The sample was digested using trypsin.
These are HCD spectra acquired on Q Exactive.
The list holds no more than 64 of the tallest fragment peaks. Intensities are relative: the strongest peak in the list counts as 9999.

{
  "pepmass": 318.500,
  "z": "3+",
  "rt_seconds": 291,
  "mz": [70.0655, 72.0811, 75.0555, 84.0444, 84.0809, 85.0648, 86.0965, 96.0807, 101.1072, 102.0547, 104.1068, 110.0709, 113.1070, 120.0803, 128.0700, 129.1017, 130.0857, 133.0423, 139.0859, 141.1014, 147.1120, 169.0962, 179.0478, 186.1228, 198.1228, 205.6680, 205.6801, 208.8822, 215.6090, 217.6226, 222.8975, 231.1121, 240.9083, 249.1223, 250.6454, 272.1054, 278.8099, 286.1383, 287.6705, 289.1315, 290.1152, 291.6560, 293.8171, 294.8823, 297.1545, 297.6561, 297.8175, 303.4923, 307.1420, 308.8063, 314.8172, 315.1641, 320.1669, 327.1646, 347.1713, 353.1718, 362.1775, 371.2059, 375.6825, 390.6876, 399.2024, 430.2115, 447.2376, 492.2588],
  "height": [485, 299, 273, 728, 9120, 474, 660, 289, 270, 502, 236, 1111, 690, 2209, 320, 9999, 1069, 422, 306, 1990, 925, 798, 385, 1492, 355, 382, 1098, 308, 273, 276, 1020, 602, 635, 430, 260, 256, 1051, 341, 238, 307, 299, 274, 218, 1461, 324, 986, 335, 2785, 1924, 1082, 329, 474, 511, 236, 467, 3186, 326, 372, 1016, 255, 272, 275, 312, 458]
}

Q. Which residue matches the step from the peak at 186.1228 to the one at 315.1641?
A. gap=129.0413; residue=glutamate (E); residue mass=129.0426

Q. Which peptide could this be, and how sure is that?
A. GKEFK(+57.02)C(+57.02)K, probable, 90%

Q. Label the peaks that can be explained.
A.
* 84.0444 = immonium E-H2O
* 84.0809 = immonium K-NH3
* 101.1072 = immonium K
* 102.0547 = immonium E
* 120.0803 = immonium F
* 129.1017 = y1-H2O
* 130.0857 = y1-NH3
* 133.0423 = immonium C(cam)
* 147.1120 = y1
* 169.0962 = b2-NH3
* 186.1228 = b2
* 289.1315 = y2-H2O
* 290.1152 = y2-NH3
* 297.1545 = b3-H2O
* 307.1420 = y2
* 315.1641 = b3
* 320.1669 = y4²⁺
* 375.6825 = y5-H2O²⁺
* 492.2588 = y3

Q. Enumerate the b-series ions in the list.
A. b2 and b3.

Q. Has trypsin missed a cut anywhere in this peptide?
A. The sequence shows 1: after K2.

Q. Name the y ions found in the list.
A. y1, y2, y3 and y4.